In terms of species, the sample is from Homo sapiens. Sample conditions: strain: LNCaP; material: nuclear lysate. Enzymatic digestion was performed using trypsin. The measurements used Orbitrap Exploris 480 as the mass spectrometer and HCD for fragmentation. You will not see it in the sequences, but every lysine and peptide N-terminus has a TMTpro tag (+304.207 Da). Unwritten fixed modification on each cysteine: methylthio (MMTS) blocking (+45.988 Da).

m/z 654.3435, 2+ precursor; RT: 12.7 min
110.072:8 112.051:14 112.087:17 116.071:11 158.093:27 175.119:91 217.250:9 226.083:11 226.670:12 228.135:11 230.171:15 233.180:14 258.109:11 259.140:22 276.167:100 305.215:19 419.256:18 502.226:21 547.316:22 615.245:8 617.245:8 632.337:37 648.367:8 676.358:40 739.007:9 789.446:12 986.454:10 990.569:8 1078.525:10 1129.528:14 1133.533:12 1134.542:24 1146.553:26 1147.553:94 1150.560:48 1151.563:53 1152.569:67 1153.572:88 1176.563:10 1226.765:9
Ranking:
1) NQELNETR: 99%
Modified residues: only the fixed ones
Chemical formula: C47[13C]7H91N15[15N]2O20
Mass error: -5.9 ppm
Intensity explained: 41%
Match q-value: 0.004
Measured neutral mass: 1306.672 Da
Order not shown by the fragments: N5-E6
Labelled peaks: 112.087 Imm-R-17; 158.093 y1-17; 175.119 y1; 259.140 y2-17; 276.167 y2; 305.215 cleaved tag; 419.256 b1; 502.226 y4-17; 547.316 b2; 632.337 y5; 648.367 a3; 676.358 b3; 789.446 b4